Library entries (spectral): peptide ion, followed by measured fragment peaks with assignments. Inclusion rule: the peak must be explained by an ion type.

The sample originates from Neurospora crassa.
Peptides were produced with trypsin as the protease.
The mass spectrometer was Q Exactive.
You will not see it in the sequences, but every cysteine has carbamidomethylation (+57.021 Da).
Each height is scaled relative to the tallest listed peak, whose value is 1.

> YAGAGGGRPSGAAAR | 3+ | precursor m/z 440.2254
(101.071, 0.07) "internal-AG-CO"
(112.087, 0.06) "immonium R-NH3"
(129.066, 0.07) "internal-AG"
(136.076, 1.00) "immonium Y"
(158.093, 0.09) "y1-NH3"
(175.119, 0.33) "y1"
(207.113, 0.42) "a2"
(229.131, 0.05) "y2-NH3"
(235.108, 0.14) "b2"
(246.157, 0.05) "y2"
(292.129, 0.08) "b3"
(478.755, 0.17) "y11++"
(514.276, 0.04) "y12++"
(542.785, 0.41) "y13++"
(578.304, 0.20) "y14++"
(629.338, 0.23) "y7"
(882.451, 0.06) "y10-NH3"
(939.477, 0.03) "y11-NH3"
Chance of being right: 99%